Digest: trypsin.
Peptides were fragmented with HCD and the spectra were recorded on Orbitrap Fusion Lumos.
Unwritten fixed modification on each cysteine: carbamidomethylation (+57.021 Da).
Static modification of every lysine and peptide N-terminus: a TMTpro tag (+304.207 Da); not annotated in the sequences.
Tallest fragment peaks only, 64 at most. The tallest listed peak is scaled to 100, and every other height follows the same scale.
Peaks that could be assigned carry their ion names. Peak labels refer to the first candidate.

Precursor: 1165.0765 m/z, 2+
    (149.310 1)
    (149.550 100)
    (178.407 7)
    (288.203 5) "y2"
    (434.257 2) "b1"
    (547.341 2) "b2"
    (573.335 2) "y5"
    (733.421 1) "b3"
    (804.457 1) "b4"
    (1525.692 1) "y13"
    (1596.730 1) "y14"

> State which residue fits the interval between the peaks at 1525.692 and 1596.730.
Here the gap is 71.038, a match for alanine (A) with its residue mass of 71.037.

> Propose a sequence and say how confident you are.
ELWAYCGSEQLDVADLR
Estimated probability: 90%

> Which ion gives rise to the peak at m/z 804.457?
m/z 804.457 is labelled b4, which refers to the first 4 residues (ELWA), charge 1+.

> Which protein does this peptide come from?
Methionine synthase (MTR, Q99707), residues 1148 to 1164.